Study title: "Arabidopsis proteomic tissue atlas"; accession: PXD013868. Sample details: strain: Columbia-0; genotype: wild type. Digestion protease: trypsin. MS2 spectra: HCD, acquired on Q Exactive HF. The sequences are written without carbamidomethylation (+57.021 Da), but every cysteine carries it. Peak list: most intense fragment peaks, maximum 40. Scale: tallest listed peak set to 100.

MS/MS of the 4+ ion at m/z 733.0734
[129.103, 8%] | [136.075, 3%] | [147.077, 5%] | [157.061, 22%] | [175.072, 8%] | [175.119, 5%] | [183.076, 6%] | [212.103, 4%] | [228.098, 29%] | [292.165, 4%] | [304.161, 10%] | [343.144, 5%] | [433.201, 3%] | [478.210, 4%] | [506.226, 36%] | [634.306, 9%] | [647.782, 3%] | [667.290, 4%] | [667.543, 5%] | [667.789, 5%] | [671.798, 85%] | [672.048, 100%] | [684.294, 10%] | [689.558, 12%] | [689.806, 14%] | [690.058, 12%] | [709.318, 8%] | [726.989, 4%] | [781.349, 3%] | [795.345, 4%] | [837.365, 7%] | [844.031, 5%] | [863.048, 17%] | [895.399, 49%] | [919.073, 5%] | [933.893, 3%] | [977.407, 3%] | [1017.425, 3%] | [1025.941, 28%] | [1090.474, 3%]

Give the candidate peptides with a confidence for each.
SSAPGGMYKPSGGYGDKYDYGSRDEER
Certainty: 0.99
Alternative assignments: none

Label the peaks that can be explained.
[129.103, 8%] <unknown> | [136.075, 3%] <imm Y> | [147.077, 5%] <a2> | [157.061, 22%] <b2-H2O> | [175.072, 8%] <b2> | [175.119, 5%] <y1> | [183.076, 6%] <unknown> | [212.103, 4%] <internal PGG> | [228.098, 29%] <b3-H2O> | [292.165, 4%] <internal YK> | [304.161, 10%] <y2> | [343.144, 5%] <internal PGGM> | [433.201, 3%] <y3> | [478.210, 4%] <unknown> | [506.226, 36%] <y8(2+)> | [634.306, 9%] <unknown> | [647.782, 3%] <unknown> | [667.290, 4%] <unknown> | [667.543, 5%] <unknown> | [667.789, 5%] <unknown> | [671.798, 85%] <y24(4+)> | [672.048, 100%] <y24(4+) 13C> | [684.294, 10%] <y18(3+)> | [689.558, 12%] <y25(4+)> | [689.806, 14%] <y25(4+) 13C> | [690.058, 12%] <y25(4+) 13C2> | [709.318, 8%] <y11(2+)> | [726.989, 4%] <y19(3+)> | [781.349, 3%] <y20(3+)> | [795.345, 4%] <y13(2+)> | [837.365, 7%] <unknown> | [844.031, 5%] <y22(3+)> | [863.048, 17%] <y23(3+)> | [895.399, 49%] <y24(3+)> | [919.073, 5%] <b26(3+)> | [933.893, 3%] <y16(2+)> | [977.407, 3%] <y17(2+)> | [1017.425, 3%] <y18-NH3(2+)> | [1025.941, 28%] <y18(2+)> | [1090.474, 3%] <unknown>